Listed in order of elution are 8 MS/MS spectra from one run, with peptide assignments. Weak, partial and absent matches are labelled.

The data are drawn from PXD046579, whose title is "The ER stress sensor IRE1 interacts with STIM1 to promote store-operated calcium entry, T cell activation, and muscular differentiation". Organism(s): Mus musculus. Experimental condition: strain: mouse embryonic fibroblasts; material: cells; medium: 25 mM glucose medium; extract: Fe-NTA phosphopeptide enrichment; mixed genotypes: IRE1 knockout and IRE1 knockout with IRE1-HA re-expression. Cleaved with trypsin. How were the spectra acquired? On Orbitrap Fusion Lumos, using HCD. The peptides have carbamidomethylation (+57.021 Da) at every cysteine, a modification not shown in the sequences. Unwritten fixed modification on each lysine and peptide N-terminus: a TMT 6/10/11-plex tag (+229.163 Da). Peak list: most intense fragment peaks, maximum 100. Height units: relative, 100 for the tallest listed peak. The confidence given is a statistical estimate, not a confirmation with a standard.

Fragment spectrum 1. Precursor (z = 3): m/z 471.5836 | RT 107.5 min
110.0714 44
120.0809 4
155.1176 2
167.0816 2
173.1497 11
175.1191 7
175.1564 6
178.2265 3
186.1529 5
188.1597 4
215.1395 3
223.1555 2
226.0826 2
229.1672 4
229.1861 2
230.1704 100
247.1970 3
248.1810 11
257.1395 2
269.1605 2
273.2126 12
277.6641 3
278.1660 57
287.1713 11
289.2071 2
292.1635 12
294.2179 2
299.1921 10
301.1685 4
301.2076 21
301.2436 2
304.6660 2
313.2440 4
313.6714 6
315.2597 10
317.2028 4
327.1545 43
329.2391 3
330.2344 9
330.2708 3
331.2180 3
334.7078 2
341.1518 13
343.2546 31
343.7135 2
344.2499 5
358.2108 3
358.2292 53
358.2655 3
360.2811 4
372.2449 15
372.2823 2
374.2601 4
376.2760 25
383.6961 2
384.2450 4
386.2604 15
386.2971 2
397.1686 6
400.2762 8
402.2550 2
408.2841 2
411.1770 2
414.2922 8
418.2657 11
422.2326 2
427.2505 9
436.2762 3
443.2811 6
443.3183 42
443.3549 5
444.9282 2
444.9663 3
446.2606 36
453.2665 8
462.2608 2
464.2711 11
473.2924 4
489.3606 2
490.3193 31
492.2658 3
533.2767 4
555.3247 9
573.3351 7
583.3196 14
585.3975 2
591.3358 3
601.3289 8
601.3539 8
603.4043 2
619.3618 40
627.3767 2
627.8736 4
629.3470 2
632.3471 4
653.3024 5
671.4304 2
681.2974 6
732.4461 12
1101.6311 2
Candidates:
1. S(ph)FHIENK, probability 99%
Formula: C55[13C]8H100N13[15N]2O19P
Theoretical neutral mass: 1411.7267 Da
Bond coverage: 5 of 6
Taxon: Mus musculus
Peaks accounted for: 376.2760 is y1, 490.3193 is y2, 619.3618 is y3, 732.4461 is y4, 397.1686 is b1, 681.2974 is b3, 341.1518 is b3²⁺, 358.2655 is y1-H2O, 473.2924 is y2-NH3, 601.3539 is y3-H2O, 358.2108 is y4-NH3²⁺, 446.2606 is b2-H3PO4, 583.3196 is b3-H3PO4, 292.1635 is b3-H3PO4²⁺, 653.3024 is a3, 110.0714 is immonium H, 120.0809 is immonium F, 230.1704 is tag ion

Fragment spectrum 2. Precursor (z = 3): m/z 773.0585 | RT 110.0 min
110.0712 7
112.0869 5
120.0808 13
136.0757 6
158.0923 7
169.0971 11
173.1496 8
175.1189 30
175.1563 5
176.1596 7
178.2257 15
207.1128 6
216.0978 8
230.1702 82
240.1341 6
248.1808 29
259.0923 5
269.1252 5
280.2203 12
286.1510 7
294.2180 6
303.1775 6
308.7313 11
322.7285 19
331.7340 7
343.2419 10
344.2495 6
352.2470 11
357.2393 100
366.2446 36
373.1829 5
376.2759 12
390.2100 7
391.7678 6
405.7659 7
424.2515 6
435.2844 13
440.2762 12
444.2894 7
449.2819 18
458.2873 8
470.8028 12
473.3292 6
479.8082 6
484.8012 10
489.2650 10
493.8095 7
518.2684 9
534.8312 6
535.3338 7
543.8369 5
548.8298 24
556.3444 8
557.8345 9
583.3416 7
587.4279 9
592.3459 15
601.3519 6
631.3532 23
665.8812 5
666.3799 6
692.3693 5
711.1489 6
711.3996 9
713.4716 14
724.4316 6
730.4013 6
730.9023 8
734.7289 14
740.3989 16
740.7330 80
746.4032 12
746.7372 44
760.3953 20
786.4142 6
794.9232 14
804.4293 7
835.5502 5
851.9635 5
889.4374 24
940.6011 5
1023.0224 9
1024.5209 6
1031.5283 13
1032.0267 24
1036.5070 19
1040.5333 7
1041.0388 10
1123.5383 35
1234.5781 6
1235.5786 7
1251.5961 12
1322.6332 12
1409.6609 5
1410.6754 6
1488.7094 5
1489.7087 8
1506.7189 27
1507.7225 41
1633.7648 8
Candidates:
1. KGS(ph)PSAQSFEELQSQR, probability 99%
Formula: C90[13C]8H160N25[15N]2O35P
Theoretical neutral mass: 2316.1517 Da
Bond coverage: 15 of 15
Taxon: Mus musculus
Peaks accounted for: 175.1189 is y1, 303.1775 is y2, 390.2100 is y3, 518.2684 is y4, 631.3532 is y5, 760.3953 is y6, 889.4374 is y7, 1036.5070 is y8, 1123.5383 is y9, 1251.5961 is y10, 1322.6332 is y11, 1409.6609 is y12, 1506.7189 is y13, 587.4279 is b1, 294.2180 is b1²⁺, 322.7285 is b2²⁺, 158.0923 is y1-NH3, 286.1510 is y2-NH3, 373.1829 is y3-NH3, 1234.5781 is y10-NH3, 1488.7094 is y13-H2O, 713.4716 is b3-H3PO4, 357.2393 is b3-H3PO4²⁺, 405.7659 is b4-H3PO4²⁺, 449.2819 is b5-H3PO4²⁺, 489.2650 is b5-H2O²⁺, 484.8012 is b6-H3PO4²⁺, 548.8298 is b7-H3PO4²⁺, 592.3459 is b8-H3PO4²⁺, 665.8812 is b9-H3PO4²⁺, 730.4013 is b10-H3PO4²⁺, 794.9232 is b11-H3PO4²⁺, 740.3989 is precursor-H3PO4³⁺, 216.0978 is internal QS, 259.0923 is internal EE, 112.0869 is immonium R-NH3, 120.0808 is immonium F, 230.1702 is tag ion, 666.3799 is b9-H3PO4²⁺ M+1, 730.9023 is b10-H3PO4²⁺ M+1, 1235.5786 is y10-NH3 M+1, 1410.6754 is y12 M+1, 1489.7087 is y13-H2O M+1, 1507.7225 is y13 M+1

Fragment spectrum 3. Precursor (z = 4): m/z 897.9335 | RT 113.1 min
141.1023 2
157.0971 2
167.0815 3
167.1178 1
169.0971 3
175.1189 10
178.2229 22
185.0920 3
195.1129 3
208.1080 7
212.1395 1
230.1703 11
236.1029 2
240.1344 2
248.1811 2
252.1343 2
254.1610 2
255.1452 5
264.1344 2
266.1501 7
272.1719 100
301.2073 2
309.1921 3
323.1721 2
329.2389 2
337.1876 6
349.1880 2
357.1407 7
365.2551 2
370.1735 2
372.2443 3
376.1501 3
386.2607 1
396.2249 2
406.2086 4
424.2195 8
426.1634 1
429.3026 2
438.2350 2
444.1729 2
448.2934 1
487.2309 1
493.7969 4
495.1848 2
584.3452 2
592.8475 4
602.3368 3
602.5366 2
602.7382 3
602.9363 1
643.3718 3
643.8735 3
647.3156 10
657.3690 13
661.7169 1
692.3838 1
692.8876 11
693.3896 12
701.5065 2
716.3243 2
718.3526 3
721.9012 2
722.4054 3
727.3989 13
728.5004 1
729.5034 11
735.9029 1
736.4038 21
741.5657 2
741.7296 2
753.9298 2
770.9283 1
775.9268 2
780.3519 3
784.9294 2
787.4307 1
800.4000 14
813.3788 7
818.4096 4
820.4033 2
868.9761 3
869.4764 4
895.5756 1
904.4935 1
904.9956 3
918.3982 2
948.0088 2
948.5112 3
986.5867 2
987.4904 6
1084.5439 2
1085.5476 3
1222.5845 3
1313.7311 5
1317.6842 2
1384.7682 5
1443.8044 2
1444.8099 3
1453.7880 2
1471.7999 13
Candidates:
1. AAKPCPTEASPPAASPSGDSS(ph)PPATAPYDPR, probability 60%
2. AAKPCPTEASPPAASPSGDS(ph)SPPATAPYDPR, probability 15%
3. AAKPCPTEASPPAASPS(ph)GDSSPPATAPYDPR, probability 15%
4. AAKPCPTEASPPAAS(ph)PSGDSSPPATAPYDPR, probability 10%
Taxon: Mus musculus
Peaks accounted for, assuming the first: 175.1189 is y1, 272.1719 is y2, 647.3156 is y5, 718.3526 is y6, 987.4904 is y9, 1084.5439 is y10, 301.2073 is b1, 372.2443 is b2, 729.5034 is b3, 365.2551 is b3²⁺, 986.5867 is b5, 493.7969 is b5²⁺, 592.8475 is b7²⁺, 1313.7311 is b8, 657.3690 is b8²⁺, 1384.7682 is b9, 692.8876 is b9²⁺, 1471.7999 is b10, 736.4038 is b10²⁺, 784.9294 is b11²⁺, 868.9761 is b13²⁺, 904.4935 is b14²⁺, 948.0088 is b15²⁺, 254.1610 is y2-H2O, 255.1452 is y2-NH3, 370.1735 is y3-NH3, 1453.7880 is b10-H2O, 727.3989 is b10-H2O²⁺, 775.9268 is b11-H2O²⁺, 701.5065 is a3, 1443.8044 is a10, 141.1023 is internal PA-CO, 157.0971 is internal SP-CO, 167.0815 is internal SP-H2O, 167.1178 is internal PP-CO, 169.0971 is internal PA, 185.0920 is internal SP, 195.1129 is internal PP, 240.1344 is internal PAA, 266.1501 is internal PPA, 337.1876 is internal PPAA, 357.1407 is internal PSGD, 376.1501 is internal PYD, 424.2195 is internal PPAAS, 429.3026 is internal AK, 438.2350 is internal PPATA, 444.1729 is internal PSGDS, 230.1703 is tag ion, 693.3896 is b9²⁺ M+1, 869.4764 is b13²⁺ M+1, 948.5112 is b15²⁺ M+1, 1444.8099 is a10 M+1

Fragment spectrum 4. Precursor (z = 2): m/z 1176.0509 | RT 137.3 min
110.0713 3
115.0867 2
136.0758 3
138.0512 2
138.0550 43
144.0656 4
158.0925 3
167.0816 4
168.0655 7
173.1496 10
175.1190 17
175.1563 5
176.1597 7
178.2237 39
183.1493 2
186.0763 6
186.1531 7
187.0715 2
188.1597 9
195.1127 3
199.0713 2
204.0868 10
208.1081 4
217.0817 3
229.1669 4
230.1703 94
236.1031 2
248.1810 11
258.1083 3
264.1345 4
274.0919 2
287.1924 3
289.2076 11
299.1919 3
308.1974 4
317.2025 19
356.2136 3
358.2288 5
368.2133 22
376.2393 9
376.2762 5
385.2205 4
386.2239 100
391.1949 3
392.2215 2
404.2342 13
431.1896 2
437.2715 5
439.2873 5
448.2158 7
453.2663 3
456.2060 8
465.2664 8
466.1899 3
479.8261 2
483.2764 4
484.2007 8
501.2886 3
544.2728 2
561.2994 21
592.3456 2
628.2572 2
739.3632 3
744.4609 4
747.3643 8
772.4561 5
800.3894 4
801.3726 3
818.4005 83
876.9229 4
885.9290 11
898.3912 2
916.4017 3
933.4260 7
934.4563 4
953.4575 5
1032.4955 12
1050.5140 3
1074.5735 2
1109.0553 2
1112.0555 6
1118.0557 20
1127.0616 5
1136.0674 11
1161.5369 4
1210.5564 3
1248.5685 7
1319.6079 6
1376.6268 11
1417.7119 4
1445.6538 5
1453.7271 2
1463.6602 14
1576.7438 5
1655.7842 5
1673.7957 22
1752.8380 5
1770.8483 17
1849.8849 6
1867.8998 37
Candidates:
1. SS(ph)PPPLSGASEVDAGELGSER, probability 99%
Formula: C92[13C]4H157N25[15N]O40P
Theoretical neutral mass: 2350.0893 Da
Bond coverage: 18 of 20
Taxon: Mus musculus
Peaks accounted for: 175.1190 is y1, 391.1949 is y3, 448.2158 is y4, 561.2994 is y5, 747.3643 is y7, 818.4005 is y8, 933.4260 is y9, 1161.5369 is y11, 1248.5685 is y12, 1376.6268 is y14, 1463.6602 is y15, 1576.7438 is y16, 1673.7957 is y17, 1770.8483 is y18, 885.9290 is y18²⁺, 1867.8998 is y19, 934.4563 is y19²⁺, 317.2025 is b1, 484.2007 is b2, 1032.4955 is b8, 1319.6079 is b11, 158.0925 is y1-NH3, 431.1896 is y4-NH3, 544.2728 is y5-NH3, 800.3894 is y8-H2O, 801.3726 is y8-NH3, 916.4017 is y9-NH3, 1445.6538 is y15-H2O, 1655.7842 is y17-H2O, 1752.8380 is y18-H2O, 876.9229 is y18-H2O²⁺, 1849.8849 is y19-H2O, 386.2239 is b2-H3PO4, 466.1899 is b2-H2O, 483.2764 is b3-H3PO4, 289.2076 is a1, 456.2060 is a2, 1127.0616 is precursor-H3PO4²⁺, 187.0715 is internal DA, 195.1127 is internal PP, 199.0713 is internal SE-H2O, 217.0817 is internal SE, 258.1083 is internal AGE, 308.1974 is internal PPL, 230.1703 is tag ion

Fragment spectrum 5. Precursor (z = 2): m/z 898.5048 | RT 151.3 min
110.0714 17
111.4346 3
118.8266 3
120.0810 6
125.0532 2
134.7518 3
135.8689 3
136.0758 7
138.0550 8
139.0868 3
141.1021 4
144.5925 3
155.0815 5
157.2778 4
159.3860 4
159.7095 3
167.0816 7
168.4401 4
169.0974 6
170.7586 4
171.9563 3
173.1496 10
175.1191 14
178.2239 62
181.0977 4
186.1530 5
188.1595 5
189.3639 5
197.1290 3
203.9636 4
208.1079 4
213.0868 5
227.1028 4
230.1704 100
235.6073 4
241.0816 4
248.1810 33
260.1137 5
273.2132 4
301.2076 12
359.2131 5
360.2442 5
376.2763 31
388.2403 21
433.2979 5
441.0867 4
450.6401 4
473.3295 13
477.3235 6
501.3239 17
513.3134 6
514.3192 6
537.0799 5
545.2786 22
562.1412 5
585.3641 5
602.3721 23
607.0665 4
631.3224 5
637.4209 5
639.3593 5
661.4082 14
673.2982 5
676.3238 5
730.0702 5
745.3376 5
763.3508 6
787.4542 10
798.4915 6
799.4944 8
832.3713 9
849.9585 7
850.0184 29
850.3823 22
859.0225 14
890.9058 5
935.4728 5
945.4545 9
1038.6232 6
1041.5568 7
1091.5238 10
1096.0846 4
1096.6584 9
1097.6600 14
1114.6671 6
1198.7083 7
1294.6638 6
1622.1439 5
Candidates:
1. ASITPVLGS(ph)PSTK, probability 99%
Formula: C71[13C]8H137N16[15N]2O26P
Theoretical neutral mass: 1794.9898 Da
Bond coverage: 8 of 12
Taxon: Mus musculus
Peaks accounted for: 376.2763 is y1, 477.3235 is y2, 661.4082 is y4, 301.2076 is b1, 388.2403 is b2, 501.3239 is b3, 602.3721 is b4, 798.4915 is b6, 787.4542 is y6-H3PO4, 1096.6584 is y9-H3PO4, 273.2132 is a1, 360.2442 is a2, 473.3295 is a3, 230.1704 is tag ion

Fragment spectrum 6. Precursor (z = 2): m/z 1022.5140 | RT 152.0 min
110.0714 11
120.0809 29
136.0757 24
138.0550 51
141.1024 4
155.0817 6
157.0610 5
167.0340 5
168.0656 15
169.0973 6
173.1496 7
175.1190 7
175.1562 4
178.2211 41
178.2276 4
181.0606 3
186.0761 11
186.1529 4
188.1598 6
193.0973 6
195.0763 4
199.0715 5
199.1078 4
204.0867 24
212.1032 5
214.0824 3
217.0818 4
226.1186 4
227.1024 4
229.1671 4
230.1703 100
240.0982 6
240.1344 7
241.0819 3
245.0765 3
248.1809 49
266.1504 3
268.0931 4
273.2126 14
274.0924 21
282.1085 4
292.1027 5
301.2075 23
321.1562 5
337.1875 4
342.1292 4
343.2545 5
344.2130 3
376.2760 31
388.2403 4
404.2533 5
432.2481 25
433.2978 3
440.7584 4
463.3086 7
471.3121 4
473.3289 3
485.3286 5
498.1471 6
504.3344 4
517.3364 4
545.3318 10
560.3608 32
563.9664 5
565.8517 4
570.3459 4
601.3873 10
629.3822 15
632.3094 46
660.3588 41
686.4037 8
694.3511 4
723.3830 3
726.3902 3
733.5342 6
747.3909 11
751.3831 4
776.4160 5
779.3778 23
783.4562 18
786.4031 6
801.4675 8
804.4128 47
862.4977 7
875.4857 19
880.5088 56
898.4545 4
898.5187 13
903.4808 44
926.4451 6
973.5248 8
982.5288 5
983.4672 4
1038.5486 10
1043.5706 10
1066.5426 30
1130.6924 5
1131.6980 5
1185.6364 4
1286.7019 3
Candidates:
1. AMLDSGVYPPGS(ph)PSK, probability 99%
Formula: C82[13C]8H145N18[15N]2O29PS
Theoretical neutral mass: 2043.0154 Da
Bond coverage: 11 of 14
Taxon: Mus musculus
Peaks accounted for: 376.2760 is y1, 463.3086 is y2, 560.3608 is y3, 301.2075 is b1, 432.2481 is b2, 545.3318 is b3, 660.3588 is b4, 747.3909 is b5, 804.4128 is b6, 903.4808 is b7, 1066.5426 is b8, 629.3822 is y4-H3PO4, 686.4037 is y5-H3PO4, 783.4562 is y6-H3PO4, 880.5088 is y7-H3PO4, 440.7584 is y7-H3PO4²⁺, 1043.5706 is y8-H3PO4, 1286.7019 is y11-H3PO4, 786.4031 is b6-H2O, 273.2126 is a1, 404.2533 is a2, 517.3364 is a3, 776.4160 is a6, 875.4857 is a7, 1038.5486 is a8, 973.5248 is precursor-H3PO4²⁺, 136.0757 is immonium Y, 230.1703 is tag ion

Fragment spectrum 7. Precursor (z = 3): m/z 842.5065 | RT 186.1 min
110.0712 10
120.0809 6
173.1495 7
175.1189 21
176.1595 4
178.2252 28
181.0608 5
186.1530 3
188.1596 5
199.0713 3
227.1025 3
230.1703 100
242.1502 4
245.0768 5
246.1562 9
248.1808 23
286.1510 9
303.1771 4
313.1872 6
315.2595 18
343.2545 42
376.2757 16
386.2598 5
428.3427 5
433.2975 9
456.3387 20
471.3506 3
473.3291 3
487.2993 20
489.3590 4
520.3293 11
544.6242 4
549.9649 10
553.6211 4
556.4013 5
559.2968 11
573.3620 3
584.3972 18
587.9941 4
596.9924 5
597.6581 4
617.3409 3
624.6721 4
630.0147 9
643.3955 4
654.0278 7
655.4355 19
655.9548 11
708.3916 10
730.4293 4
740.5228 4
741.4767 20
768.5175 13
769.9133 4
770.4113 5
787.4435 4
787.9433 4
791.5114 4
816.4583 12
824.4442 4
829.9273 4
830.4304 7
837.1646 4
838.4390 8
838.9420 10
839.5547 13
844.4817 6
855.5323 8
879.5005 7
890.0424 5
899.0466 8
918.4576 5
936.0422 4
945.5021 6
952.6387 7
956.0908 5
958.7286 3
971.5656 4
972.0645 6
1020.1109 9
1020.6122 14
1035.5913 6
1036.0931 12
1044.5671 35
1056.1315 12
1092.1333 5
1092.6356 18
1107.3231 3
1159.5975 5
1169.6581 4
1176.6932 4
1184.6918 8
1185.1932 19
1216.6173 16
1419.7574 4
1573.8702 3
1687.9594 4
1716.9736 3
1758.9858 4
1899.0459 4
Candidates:
1. LIQALALKGDVESIEAIQR, probability 99%
Formula: C107[13C]8H199N27[15N]2O33
Theoretical neutral mass: 2524.4994 Da
Bond coverage: 16 of 18
Taxon: Mus musculus
Peaks accounted for: 175.1189 is y1, 303.1771 is y2, 487.2993 is y4, 816.4583 is y7, 945.5021 is y8, 1044.5671 is y9, 1159.5975 is y10, 1216.6173 is y11, 1573.8702 is y12, 787.4435 is y12²⁺, 879.5005 is y14²⁺, 936.0422 is y15²⁺, 971.5656 is y16²⁺, 1035.5913 is y17²⁺, 1092.1333 is y18²⁺, 343.2545 is b1, 456.3387 is b2, 584.3972 is b3, 655.4355 is b4, 768.5175 is b5, 839.5547 is b6, 952.6387 is b7, 741.4767 is b10²⁺, 855.5323 is b12²⁺, 899.0466 is b13²⁺, 1020.1109 is b15²⁺, 286.1510 is y2-NH3, 890.0424 is b13-H2O²⁺, 315.2595 is a1, 428.3427 is a2, 556.4013 is a3, 740.5228 is a5, 313.1872 is internal IQA, 643.3955 is internal LKGD, 230.1703 is tag ion, 787.9433 is y12²⁺ M+1, 972.0645 is y16²⁺ M+1, 1020.6122 is b15²⁺ M+1, 1036.0931 is y17²⁺ M+1

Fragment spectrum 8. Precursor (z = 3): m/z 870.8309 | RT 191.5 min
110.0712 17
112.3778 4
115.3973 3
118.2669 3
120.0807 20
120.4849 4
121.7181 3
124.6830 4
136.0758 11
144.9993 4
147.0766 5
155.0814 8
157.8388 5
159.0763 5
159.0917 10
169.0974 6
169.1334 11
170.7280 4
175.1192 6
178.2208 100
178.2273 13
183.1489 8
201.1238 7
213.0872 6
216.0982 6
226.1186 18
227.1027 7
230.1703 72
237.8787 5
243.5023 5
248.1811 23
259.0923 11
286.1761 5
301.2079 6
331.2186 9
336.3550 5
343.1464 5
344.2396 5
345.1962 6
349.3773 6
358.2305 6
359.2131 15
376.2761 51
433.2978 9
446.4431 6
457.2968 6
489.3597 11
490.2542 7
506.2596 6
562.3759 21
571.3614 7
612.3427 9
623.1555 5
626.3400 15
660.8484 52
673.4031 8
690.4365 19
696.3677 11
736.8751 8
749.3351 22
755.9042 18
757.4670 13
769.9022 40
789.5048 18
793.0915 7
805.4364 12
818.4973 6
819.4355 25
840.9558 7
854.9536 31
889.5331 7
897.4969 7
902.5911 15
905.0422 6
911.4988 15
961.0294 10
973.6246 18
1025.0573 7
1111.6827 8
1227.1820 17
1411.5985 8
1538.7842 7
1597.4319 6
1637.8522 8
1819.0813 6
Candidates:
1. EMSGDVKDAFVAIVQSVK, probability 99%
Formula: C108[13C]12H199N24[15N]3O34S
Theoretical neutral mass: 2609.4707 Da
Bond coverage: 12 of 17
Taxon: Mus musculus
Peaks accounted for: 376.2761 is y1, 562.3759 is y3, 690.4365 is y4, 789.5048 is y5, 902.5911 is y6, 973.6246 is y7, 359.2131 is b1, 490.2542 is b2, 749.3351 is b5, 660.8484 is b8²⁺, 696.3677 is b9²⁺, 1538.7842 is b10, 769.9022 is b10²⁺, 1637.8522 is b11, 819.4355 is b11²⁺, 854.9536 is b12²⁺, 911.4988 is b13²⁺, 961.0294 is b14²⁺, 1025.0573 is b15²⁺, 673.4031 is y4-NH3, 331.2186 is a1, 120.0807 is immonium F, 230.1703 is tag ion